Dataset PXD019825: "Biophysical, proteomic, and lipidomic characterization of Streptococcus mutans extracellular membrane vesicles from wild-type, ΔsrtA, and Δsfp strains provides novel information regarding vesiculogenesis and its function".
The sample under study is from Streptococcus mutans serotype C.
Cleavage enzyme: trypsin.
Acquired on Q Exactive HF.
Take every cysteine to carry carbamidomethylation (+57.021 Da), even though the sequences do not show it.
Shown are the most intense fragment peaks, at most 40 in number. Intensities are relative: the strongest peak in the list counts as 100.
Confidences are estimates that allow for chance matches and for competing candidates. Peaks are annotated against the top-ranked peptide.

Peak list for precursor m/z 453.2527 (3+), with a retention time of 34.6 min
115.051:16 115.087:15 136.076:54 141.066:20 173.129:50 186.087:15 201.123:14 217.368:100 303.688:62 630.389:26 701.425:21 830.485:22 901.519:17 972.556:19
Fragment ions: 630.39 y6 | 830.49 y8 | 701.43 y7 | 972.56 y10 | 901.52 y9 | 115.05 b2 | 186.09 b3
Possible identities:
1. GGASIAAEAGANLKK: high, 99%
Mods: none; Monoisotopic mass: 1356.7361 Da; Precursor error: +0.1 ppm; Share of listed intensity explained: 30%; Protein match: NAD-dependent succinate-semialdehyde dehydrogenase (IGS65_007430, A0AAX1K196); Residues: 211-225; Taxon: Streptococcus mutans; Measured neutral mass: 1356.736 Da